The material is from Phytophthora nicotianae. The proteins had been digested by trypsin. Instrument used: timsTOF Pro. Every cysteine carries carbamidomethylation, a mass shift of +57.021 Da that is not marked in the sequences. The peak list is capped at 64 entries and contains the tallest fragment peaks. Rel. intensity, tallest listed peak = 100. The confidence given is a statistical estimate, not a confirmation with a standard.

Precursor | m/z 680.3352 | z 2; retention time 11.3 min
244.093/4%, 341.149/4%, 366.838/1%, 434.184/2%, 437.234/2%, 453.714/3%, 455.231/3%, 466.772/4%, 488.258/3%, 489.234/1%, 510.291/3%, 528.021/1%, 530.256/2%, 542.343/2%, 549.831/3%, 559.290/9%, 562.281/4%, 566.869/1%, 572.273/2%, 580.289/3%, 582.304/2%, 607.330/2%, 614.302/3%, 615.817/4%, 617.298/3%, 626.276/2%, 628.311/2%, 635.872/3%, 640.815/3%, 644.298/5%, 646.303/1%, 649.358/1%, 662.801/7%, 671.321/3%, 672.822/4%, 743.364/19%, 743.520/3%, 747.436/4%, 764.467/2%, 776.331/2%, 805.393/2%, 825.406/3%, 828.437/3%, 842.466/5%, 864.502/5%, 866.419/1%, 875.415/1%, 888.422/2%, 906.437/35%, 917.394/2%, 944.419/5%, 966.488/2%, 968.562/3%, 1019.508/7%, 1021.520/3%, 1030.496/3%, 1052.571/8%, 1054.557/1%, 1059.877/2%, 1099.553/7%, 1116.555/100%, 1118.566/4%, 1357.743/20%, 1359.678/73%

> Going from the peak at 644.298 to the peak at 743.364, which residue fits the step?
Spacing 99.066 -> valine (V), residue mass 99.068.

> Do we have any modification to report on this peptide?
Yes, namely oxidation on M8.

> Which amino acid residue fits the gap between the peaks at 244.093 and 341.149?
The distance between the peaks is 97.056, which fits the residue mass of proline (P), 97.053.

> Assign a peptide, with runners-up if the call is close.
DQPLYVNM[Oxidation]AHR (confidence 0.99)

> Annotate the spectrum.
1116.555  y9
906.437  y7
743.364  y6
1052.571  y9-CH4SO
1099.553  y9-NH3
1019.508  y8
644.298  y5
244.093  b2
341.149  b3
614.302  y10-NH3++
453.714  y7++
617.298  b5
671.321  p-H2O++
530.256  y4

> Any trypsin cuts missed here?
Count: 0.

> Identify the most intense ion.
m/z 1116.555, ion y9, the last 9 residues (PLYVNMAHR), charge 1+.

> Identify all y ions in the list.
y4, y5, y6, y7, y8 and y9.

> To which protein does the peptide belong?
UDP-glucose:glycoprotein glucosyltransferase (L914_17161, W2MIB0), residues 730 to 740 (shared; other genes: 3).